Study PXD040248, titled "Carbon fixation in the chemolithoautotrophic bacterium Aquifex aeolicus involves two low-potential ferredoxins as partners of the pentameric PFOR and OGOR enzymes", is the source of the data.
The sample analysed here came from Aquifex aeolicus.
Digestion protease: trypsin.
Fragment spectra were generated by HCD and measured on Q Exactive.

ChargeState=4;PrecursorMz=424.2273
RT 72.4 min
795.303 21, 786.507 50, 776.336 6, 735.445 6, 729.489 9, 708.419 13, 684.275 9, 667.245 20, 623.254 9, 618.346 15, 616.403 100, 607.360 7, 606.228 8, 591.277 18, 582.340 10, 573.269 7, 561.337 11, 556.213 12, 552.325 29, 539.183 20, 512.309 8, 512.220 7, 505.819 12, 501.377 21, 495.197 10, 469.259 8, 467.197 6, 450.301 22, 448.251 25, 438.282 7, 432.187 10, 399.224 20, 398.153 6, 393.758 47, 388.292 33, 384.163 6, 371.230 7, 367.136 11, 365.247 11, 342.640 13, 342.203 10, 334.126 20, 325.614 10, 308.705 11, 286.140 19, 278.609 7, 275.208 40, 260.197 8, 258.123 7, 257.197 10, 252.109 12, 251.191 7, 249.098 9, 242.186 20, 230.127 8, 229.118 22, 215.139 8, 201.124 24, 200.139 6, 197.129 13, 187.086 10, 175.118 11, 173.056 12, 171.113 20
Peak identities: 616.40 y5+ | 786.51 y7+ | 393.76 y7++ | 275.21 y2+ | 388.29 y3+ | 201.12 int(ID-CO) | 450.30 y8++ | 229.12 int(ID) | 501.38 y4+ | 795.30 b7+ | 539.18 b5+ | 242.19 int(IK) | 399.22 int(LGID) | 667.25 b6+ | 171.11 int(LG) | 334.13 b6++ | 286.14 int(GID) | 173.06 b2+ | 505.82 y9-NH3++ | 252.11 int(NH) | 308.71 y5++ | 367.14 int(DNH) | 365.25 y6++ | 342.20 int(IDI) | 325.61 b6-NH3++ | 495.20 int(NHDQ) | 257.20 y2-H2O+ | 729.49 y6+ | 251.19 y4++ | 398.15 b7++
Best hit: GDNHDQQLGIDIIKK [0.99]
Mods: none | Bonds covered: 10 of 14 | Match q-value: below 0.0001 | Protein match: Chaperonin GroEL (groEL, O67943) | Location: 431-445 | Observed mass: 1692.880 Da | Order not shown by the fragments: G1-D2, N3-D5